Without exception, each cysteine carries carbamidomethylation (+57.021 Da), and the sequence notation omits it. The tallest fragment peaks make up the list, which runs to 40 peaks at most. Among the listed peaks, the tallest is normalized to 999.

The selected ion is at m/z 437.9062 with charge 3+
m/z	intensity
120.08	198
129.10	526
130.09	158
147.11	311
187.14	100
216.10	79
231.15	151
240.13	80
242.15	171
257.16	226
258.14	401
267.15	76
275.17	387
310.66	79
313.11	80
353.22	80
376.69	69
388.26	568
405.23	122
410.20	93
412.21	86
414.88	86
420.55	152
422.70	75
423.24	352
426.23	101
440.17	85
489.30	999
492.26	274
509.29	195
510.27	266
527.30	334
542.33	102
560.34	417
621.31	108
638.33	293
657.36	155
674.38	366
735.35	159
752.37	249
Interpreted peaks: {"147.11": "y1", "275.17": "y2", "388.26": "y3", "489.30": "y4", "560.34": "y5", "674.38": "y6", "423.24": "b3", "510.27": "b4", "638.33": "b5", "752.37": "b6", "376.69": "b6(2+)", "412.21": "b7(2+)", "129.10": "y1-H2O", "130.09": "y1-NH3", "257.16": "y2-H2O", "258.14": "y2-NH3", "542.33": "y5-H2O", "657.36": "y6-NH3", "405.23": "b3-H2O", "492.26": "b4-H2O", "621.31": "b5-NH3", "310.66": "b5-H2O(2+)", "735.35": "b6-NH3", "216.10": "int SQ", "242.15": "int IQ", "120.08": "imm(F)"}
First choice: KFFSQNATIQK
Estimated confidence: very high
Mods: none; Chemical formula: C60H94N16O17; Precursor error: -1.2 ppm; Share of listed intensity explained: 81%; Cleavages seen: 8 of 10; Precursor neutral mass: 1310.697 Da; Order not shown by the fragments: K1-F3

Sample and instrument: Sample conditions: run type: standard. MS2 fragmentation method: HCD. These are synthetic peptides, not a digest.